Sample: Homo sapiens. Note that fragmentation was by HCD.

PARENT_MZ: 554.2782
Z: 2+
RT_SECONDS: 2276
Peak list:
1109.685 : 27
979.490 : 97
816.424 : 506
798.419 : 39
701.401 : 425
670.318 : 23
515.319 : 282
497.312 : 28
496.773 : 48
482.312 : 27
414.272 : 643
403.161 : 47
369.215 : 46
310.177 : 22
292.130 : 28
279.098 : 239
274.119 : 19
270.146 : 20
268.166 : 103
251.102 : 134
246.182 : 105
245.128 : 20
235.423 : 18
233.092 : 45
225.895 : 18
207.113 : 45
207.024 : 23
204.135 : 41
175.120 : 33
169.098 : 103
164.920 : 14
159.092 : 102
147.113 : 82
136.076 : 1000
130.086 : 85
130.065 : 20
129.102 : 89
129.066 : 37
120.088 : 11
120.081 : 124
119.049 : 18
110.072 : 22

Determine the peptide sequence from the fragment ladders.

Precursor: m/z 554.2782; charge: 2+; neutral mass: 1106.542 Da.

Reading from the C-terminal end, the y series starts at water plus a proton (19.018):
y1 147.113: +128.095 = K
y2 246.182: +99.069 = V
y4 414.272: +168.090 = maybe A + P; order not shown
y5 515.319: +101.047 = T
y6 701.401: +186.082 = W
y7 816.424: +115.023 = D
y8 979.490: +163.066 = Y
From the last y ion to the whole peptide (MH+): 128.06 = maybe Q, or A + G; order not shown

The b ions, taken from the N-terminus, build up from a proton (1.007):
b 129.066: +128.059 = maybe Q, or A + G; order not shown
b 292.130: +163.064 = Y

These singly charged ions give only part of the sequence: <gap 128.059>YDWT<gap 168.090>VK.

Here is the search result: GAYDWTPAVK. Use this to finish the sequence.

- GA: calculated 128.059, observed 128.059
- PA: calculated 168.090, observed 168.090
Whole peptide: calculated 1106.540 Da, measured 1106.542.

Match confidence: near certain, 99%
Annotated peaks:
136.076: immonium Y
414.272: y4
816.424: y7
701.401: y6
515.319: y5
279.098: YD internal
251.102: YD-CO internal
246.182: y2
169.098: PA internal
268.166: PAV internal
159.092: immonium W
979.490: y8
129.102: y1-H2O
130.086: y1-NH3
147.113: y1
403.161: DWT internal
369.215: TPAV internal
798.419: y7-H2O
129.066: b2
497.312: y5-H2O
292.130: b3
270.146: TPA internal
274.119: b3-H2O